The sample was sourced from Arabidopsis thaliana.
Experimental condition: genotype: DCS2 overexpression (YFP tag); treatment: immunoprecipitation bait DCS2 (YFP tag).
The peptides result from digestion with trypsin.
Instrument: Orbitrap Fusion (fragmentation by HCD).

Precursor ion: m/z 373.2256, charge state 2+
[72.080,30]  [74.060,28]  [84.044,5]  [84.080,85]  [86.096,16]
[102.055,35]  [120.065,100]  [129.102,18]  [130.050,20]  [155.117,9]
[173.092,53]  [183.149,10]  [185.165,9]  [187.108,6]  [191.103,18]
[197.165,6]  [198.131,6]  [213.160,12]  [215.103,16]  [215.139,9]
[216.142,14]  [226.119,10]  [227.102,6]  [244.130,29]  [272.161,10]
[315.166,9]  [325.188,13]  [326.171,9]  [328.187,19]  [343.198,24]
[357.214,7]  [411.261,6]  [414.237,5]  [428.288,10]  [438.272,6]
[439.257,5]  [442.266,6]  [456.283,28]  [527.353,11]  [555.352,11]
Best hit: KDVLVAT
Estimated probability: 0.99
Precursor error: -2.0 ppm | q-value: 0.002 | Measured neutral mass: 744.437 Da | Order taken from the database: K1-D2
Peak annotations: y1 (120.065) | imm(K-NH3) (84.080) | y2-H2O (173.092) | y1-H2O (102.055) | imm(V) (72.080) | b2 (244.130) | imm(T) (74.060) | b4 (456.283) | b3 (343.198) | int. DVL (328.187) | y2 (191.103) | int. DV (215.103) | imm(L/I) (86.096) | b3-H2O (325.188) | int. VL (213.160) | b5 (555.352) | a5 (527.353) | y3-H2O (272.161) | a4 (428.288) | b2-H2O (226.119) | b3-NH3 (326.171) | int. VL-CO (185.165) | int. DV-CO (187.108) | b4-H2O (438.272) | b2-NH3 (227.102) | b4-NH3 (439.257)